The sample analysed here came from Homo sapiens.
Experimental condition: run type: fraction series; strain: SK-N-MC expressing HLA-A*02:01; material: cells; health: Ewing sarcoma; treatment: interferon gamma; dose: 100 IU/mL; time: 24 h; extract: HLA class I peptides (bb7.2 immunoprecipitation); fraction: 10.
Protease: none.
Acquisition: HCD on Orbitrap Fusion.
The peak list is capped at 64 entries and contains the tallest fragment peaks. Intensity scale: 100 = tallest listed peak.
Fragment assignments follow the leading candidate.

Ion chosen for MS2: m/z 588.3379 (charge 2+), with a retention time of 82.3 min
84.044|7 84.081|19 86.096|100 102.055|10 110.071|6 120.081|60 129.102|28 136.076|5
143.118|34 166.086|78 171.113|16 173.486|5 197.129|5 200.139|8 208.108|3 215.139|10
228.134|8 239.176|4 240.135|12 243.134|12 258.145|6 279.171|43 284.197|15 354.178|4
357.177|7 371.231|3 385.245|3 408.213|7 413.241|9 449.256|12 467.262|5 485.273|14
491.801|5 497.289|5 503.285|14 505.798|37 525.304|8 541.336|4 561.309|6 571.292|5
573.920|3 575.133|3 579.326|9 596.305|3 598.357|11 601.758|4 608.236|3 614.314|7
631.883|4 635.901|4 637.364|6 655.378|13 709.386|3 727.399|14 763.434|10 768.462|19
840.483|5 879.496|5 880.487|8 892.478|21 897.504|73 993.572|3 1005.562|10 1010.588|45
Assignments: y1 +F 166.086, y2 +L 279.171, y3 +E 408.213, y6 +KNI 763.434, y7 +E 892.478, y8 +I 1005.562, y8(2+) 503.285, b2 +GL 171.113, b3 +I 284.197, b4 +E 413.241, b5 +K 541.336, b6 +N 655.378, b7 +I 768.462, b8 +E 897.504, b8(2+) 449.256, b9 +L 1010.588, b9(2+) 505.798, b6-H2O 637.364, b8-H2O 879.496, b9-NH3(2+) 497.289, a2 143.118, a4 385.245, internal NI-CO 200.139, internal IE-CO 215.139, internal NI 228.134, internal EK-H2O 240.135, internal IE 243.134, internal EK 258.145, internal NIE 357.177, internal IEK 371.231, internal IEKN 485.273, immonium E-H2O 84.044, immonium K-NH3 84.081, immonium L/I 86.096, immonium E 102.055, immonium F 120.081
Ranked matches:
- GLIEKNIELF (0.99)
Theoretical neutral mass: 1174.6598 Da; Cleavages seen: 8 of 9; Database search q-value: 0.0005; Source protein: DNA (cytosine-5)-methyltransferase 1 (DNMT1, P26358); Residues: 425-434; Precursor neutral mass: 1174.661 Da; Residues whose order the peaks leave open: G1-L2